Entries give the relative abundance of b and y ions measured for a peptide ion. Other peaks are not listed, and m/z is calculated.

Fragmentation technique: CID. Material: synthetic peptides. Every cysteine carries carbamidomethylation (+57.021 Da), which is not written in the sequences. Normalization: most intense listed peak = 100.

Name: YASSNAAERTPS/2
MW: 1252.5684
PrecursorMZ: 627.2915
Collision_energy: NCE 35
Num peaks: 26
203.103 28 y2
235.108 9 b2
304.150 10 y3
322.140 4 b3
409.172 1 b4
423.209 1 y8²⁺
460.251 31 y4
466.725 2 y9²⁺
475.720 5 b9²⁺
510.241 24 y10²⁺
523.215 6 b5
526.244 15 b10²⁺
545.760 3 y11²⁺
574.770 12 b11²⁺
589.294 36 y5
594.252 12 b6
660.331 50 y6
665.289 5 b7
731.368 26 y7
794.332 11 b8
845.411 16 y8
932.443 12 y9
950.433 23 b9
1019.475 24 y10
1051.480 100 b10
1090.512 1 y11

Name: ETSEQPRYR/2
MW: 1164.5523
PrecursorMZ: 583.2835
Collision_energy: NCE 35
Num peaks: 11
175.119 6 y1
338.182 8 y2
360.201 32 y5²⁺
468.238 12 y7²⁺
496.228 4 b8²⁺
518.762 100 y8²⁺
575.231 86 b5
591.336 8 y4
719.395 4 y5
828.385 4 b7
991.448 8 b8

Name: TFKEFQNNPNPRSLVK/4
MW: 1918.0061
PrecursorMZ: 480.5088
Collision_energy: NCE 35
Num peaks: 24
249.123 5 b2
304.187 3 y8³⁺
327.168 1 b5²⁺
350.229 2 y6²⁺
377.218 2 b3
380.216 1 y10³⁺
407.251 1 y7²⁺
422.902 2 y11³⁺
448.219 4 b7²⁺
455.777 58 y8²⁺
505.241 8 b8²⁺
506.261 2 b4
512.799 21 y9²⁺
557.637 100 y14³⁺
569.820 46 y10²⁺
591.641 2 b15³⁺
602.398 1 y5
606.660 33 y15³⁺
633.849 2 y11²⁺
653.329 2 b5
699.451 2 y6
771.905 2 y13²⁺
781.388 2 b6
837.423 2 b14²⁺

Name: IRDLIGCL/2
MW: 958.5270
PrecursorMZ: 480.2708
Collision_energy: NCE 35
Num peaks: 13
270.192 5 b2
292.133 12 y2
349.154 58 y3
385.219 2 b3
414.723 75 b7²⁺
423.729 8 y7²⁺
462.238 40 y4
498.303 19 b4
611.388 100 b5
668.409 15 b6
690.349 8 y6
828.440 32 b7
846.450 3 y7